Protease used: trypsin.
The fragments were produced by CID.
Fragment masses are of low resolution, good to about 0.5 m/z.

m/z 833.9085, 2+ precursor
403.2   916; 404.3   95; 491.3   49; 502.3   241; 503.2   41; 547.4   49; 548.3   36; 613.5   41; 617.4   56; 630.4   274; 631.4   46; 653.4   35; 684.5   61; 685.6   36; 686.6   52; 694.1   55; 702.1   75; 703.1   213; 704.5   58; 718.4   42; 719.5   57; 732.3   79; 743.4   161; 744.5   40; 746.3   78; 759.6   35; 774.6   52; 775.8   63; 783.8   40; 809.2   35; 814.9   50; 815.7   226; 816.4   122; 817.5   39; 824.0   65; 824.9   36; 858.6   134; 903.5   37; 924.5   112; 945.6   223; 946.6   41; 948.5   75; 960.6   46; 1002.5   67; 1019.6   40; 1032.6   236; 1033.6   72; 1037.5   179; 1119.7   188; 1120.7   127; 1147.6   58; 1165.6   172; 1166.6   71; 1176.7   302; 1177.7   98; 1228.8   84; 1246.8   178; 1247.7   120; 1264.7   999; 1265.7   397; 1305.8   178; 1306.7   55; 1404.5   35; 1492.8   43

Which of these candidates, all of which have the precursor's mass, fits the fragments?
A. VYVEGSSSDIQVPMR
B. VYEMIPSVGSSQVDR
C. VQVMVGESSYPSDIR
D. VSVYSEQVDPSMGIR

A. The b and y ions that match come to 21 for A, 3 for B, 6 for C and 3 for D.

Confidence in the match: 99%
Peak annotations:
403.2  y(3)
404.3  y(3) iso1
491.3  b(4)
502.3  y(4)
503.2  y(4) iso1
613.5  y(5)-17
617.4  b(6)-18
630.4  y(5)
631.4  y(5) iso1
653.4  y(12)^2
703.1  y(13)^2
704.5  b(7)-18
743.4  y(6)
744.5  y(6) iso1
858.6  y(7)
924.5  b(9)
945.6  y(8)
946.6  y(8) iso1
1019.6  b(10)-18
1032.6  y(9)
1033.6  y(9) iso1
1037.5  b(10)
1119.7  y(10)
1120.7  y(10) iso1
1147.6  b(11)-18
1165.6  b(11)
1166.6  b(11) iso1
1176.7  y(11)
1177.7  y(11) iso1
1246.8  b(12)-18
1264.7  b(12)
1265.7  b(12) iso1
1305.8  y(12)
1306.7  y(12) iso1
1492.8  b(14)